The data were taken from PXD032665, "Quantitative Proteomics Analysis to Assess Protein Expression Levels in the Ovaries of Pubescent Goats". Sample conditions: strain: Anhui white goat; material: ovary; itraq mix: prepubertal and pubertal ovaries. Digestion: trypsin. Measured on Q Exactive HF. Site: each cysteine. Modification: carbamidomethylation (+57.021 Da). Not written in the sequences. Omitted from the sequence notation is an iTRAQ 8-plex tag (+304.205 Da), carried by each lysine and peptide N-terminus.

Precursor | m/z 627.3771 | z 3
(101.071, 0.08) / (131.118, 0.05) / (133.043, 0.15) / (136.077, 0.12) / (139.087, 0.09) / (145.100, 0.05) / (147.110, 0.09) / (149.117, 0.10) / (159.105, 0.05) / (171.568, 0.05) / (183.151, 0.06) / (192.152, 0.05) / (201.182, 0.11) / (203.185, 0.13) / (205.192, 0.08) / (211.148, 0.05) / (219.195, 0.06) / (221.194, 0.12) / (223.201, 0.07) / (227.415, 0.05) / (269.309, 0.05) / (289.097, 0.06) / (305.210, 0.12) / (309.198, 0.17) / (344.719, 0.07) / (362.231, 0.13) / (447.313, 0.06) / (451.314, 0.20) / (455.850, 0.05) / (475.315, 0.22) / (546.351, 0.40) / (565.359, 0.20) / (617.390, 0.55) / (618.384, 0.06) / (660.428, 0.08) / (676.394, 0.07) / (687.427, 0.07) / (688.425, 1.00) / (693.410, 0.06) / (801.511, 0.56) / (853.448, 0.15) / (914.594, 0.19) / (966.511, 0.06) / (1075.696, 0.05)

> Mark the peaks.
101.071: imm(Q)
133.043: imm(C(cam))
289.097: internal-CQ
305.210: tag ion
362.231: b1
451.314: y1
475.315: b2
546.351: b3
565.359: y2
617.390: b4
660.428: a5
676.394: y3-NH3
688.425: b5
693.410: y3
801.511: b6
853.448: y4
914.594: b7

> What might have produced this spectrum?
GLAAALLLCQNK
Assignment confidence: secure
Not ruled out: n/a